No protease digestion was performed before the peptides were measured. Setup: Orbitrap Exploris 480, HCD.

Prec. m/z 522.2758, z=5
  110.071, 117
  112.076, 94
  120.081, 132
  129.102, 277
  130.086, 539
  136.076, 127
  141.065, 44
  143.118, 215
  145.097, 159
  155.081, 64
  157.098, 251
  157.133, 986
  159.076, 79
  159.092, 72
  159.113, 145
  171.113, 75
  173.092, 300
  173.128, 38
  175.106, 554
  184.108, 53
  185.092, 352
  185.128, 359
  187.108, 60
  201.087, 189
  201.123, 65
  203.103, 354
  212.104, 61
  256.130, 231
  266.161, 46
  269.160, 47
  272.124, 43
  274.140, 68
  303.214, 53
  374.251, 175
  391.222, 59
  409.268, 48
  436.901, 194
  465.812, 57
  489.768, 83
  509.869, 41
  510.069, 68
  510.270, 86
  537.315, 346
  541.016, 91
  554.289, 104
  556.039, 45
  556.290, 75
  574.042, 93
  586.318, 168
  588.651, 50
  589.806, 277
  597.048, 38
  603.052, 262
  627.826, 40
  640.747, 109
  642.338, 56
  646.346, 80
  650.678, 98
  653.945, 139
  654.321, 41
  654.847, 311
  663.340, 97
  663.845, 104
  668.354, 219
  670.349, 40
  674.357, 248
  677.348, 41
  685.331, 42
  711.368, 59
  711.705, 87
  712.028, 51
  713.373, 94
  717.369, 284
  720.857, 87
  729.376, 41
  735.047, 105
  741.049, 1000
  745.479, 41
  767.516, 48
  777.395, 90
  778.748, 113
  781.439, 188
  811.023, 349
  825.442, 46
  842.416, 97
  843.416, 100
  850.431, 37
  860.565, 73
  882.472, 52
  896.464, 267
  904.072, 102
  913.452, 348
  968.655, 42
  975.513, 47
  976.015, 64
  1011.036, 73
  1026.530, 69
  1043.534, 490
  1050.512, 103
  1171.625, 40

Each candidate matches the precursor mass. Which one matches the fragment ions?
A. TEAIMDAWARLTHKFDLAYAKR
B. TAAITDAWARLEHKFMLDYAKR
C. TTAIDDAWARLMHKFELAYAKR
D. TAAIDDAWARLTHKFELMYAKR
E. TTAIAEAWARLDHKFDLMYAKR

E (TTAIAEAWARLDHKFDLMYAKR). Counting the matched b and y ions gives 4 for A, 13 for B, 8 for C, 12 for D and 24 for E.

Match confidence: 99%
What each peak is: {"303.214": "y2", "374.251": "y3", "537.315": "y4", "269.160": "y4^2+", "668.354": "y5", "781.439": "y6", "391.222": "y6^2+", "896.464": "y7", "1043.534": "y8", "1171.625": "y9", "586.318": "y9^2+", "654.847": "y10^2+", "436.901": "y10^3+", "882.472": "y14^2+", "588.651": "y14^3+", "975.513": "y15^2+", "650.678": "y15^3+", "1011.036": "y16^2+", "674.357": "y16^3+", "717.369": "y17^3+", "741.049": "y18^3+", "778.748": "y19^3+", "203.103": "b2", "274.140": "b3", "185.092": "b2-H2O", "256.130": "b3-H2O", "175.106": "a2", "145.097": "int(TA-CO)", "155.081": "int(TA-H2O)", "157.133": "int(AI-CO)", "173.092": "int(TA)", "185.128": "int(AI)", "201.087": "int(AE)", "266.161": "int(HK)", "272.124": "int(AEA)", "110.071": "imm H", "120.081": "imm F", "136.076": "imm Y", "159.092": "imm W", "976.015": "y15^2+ 13C"}